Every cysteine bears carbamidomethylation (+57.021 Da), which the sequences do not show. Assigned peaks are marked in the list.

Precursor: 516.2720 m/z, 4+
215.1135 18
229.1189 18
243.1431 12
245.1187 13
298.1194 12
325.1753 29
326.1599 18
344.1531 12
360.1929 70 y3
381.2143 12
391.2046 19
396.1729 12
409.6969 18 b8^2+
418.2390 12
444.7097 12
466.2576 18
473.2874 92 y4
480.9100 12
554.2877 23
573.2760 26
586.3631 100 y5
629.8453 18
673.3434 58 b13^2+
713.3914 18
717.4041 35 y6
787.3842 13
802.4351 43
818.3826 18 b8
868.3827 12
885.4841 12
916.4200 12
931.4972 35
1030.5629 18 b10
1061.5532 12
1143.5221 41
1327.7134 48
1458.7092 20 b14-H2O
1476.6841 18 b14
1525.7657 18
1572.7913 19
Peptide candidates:
* GATLSHHNIVNNSMLIGQR: 0.90
Modifications: none; Elemental formula: C86H144N30O27S; Mass error: +2.5 ppm; Explained intensity: 44%; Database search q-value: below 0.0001; Source protein: Medium-chain acyl-CoA ligase ACSF2, mitochondrial (Acsf2, Q8VCW8); Protein's organism: Mus musculus; Measured neutral mass: 2061.059 Da

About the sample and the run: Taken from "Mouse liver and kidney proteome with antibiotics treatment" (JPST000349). The sample is from Mus musculus. The peptides come from proteins digested with trypsin. Recorded on TripleTOF 5600.